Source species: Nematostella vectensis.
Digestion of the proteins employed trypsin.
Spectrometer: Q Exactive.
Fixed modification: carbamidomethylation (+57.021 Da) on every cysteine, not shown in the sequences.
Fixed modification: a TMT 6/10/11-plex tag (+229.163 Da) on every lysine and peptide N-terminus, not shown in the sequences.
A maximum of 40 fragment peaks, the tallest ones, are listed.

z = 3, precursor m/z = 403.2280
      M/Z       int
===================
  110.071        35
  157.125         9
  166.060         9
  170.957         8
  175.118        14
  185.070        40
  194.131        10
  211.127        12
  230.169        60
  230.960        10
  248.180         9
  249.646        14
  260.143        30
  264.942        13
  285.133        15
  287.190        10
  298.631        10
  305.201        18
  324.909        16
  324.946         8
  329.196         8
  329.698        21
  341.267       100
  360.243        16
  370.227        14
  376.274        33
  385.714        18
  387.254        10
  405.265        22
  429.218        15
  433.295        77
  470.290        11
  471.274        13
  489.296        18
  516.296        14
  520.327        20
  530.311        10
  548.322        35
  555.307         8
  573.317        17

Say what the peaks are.
230.169 (intact tag), 287.190 (b1), 360.243 (a2), 370.227 (b2-H2O), 376.274 (y1), 433.295 (y2), 516.296 (b3), 530.311 (y3-H2O), 548.322 (y3), 555.307 (b4-H2O), 573.317 (b4)

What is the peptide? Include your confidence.
GTQGSDGK [99%]

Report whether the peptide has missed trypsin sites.
None.

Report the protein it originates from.
Fibrillar collagen NC1 domain-containing protein (NEMVEDRAFT_v1g205652, A7S288), residues 689 to 696.

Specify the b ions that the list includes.
b1, b3 and b4.

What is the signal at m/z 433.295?
For m/z 433.295, the assignment is y2: the last 2 residues (GK), charge 1+.